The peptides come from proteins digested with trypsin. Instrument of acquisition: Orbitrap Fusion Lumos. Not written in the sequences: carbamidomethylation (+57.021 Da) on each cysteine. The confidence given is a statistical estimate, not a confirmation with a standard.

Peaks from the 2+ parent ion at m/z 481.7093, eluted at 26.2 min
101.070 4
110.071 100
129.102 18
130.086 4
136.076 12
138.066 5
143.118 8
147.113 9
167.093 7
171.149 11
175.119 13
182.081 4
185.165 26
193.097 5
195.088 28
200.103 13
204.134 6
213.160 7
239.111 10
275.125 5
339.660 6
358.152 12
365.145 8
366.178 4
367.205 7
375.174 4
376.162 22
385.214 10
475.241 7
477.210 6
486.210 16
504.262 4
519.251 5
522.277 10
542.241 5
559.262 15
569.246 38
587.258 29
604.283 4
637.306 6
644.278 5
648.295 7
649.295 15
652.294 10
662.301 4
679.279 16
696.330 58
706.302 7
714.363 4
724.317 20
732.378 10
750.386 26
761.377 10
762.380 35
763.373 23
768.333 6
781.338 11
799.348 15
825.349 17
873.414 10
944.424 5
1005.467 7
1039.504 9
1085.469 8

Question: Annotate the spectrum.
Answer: 182.081 y1; 376.162 y3; 477.210 y4; 239.111 y4^2; 768.333 y6; 825.349 y7; 195.088 b2; 358.152 b3; 486.210 b4; 587.258 b5; 724.317 b6; 781.338 b7; 569.246 b5-18; 706.302 b6-18; 167.093 a2; 559.262 a5; 101.070 imm Q; 110.071 imm H; 136.076 imm Y

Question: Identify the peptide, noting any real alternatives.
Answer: HGYQTHGY [near certain, 99%]

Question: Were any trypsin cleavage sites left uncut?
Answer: No missed cleavages.

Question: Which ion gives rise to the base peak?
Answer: m/z: 110.071 | Ion: imm H | Description: the immonium ion of histidine

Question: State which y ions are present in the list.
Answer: y1, y3, y4, y6 and y7.